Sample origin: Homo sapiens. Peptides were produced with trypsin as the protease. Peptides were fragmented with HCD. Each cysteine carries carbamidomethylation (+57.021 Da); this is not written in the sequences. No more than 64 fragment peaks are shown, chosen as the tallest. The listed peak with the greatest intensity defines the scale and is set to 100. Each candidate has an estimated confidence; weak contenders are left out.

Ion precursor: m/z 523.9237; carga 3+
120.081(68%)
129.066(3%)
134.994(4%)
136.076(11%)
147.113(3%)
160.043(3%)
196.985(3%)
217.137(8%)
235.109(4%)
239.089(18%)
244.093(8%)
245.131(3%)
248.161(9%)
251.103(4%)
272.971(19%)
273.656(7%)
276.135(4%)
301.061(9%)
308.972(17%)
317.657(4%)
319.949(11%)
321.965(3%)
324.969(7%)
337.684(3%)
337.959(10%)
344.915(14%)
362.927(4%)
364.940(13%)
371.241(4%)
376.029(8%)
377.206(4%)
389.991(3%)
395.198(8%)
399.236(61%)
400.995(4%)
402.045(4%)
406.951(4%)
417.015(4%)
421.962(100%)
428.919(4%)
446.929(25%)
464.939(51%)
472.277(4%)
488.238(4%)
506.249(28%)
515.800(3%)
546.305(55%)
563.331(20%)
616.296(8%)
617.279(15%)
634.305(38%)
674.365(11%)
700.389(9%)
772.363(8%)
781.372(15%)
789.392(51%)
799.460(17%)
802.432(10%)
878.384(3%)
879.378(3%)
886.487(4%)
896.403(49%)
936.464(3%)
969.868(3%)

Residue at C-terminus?
Lysine, K.

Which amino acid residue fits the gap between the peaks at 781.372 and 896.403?
The gap is 115.031, which matches aspartate (D), residue mass 115.027.

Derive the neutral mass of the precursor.
Subtract 1.00728 from the m/z and multiply the result by 3: 1568.749 Da.

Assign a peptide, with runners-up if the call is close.
REIFQDFQEETK (0.99)

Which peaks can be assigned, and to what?
120.08 → Imm-F
399.24 → b3
546.31 → b4
789.39 → b6
896.40 → y7
634.31 → y5
506.25 → y4
617.28 → y5-NH3
781.37 → y6
674.37 → b5
248.16 → y2
772.36 → b6-NH3
616.30 → y5-H2O
244.09 → internal-QD
395.20 → b6++
273.66 → b4++
371.24 → a3
276.14 → internal-FQ
317.66 → y5++
377.21 → y3
488.24 → y4-H2O
337.68 → b5++
147.11 → y1
879.38 → y7-NH3
878.38 → y7-H2O
936.46 → b7

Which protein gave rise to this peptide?
La-related protein 1B (LARP1B, Q659C4), residues 790 to 801.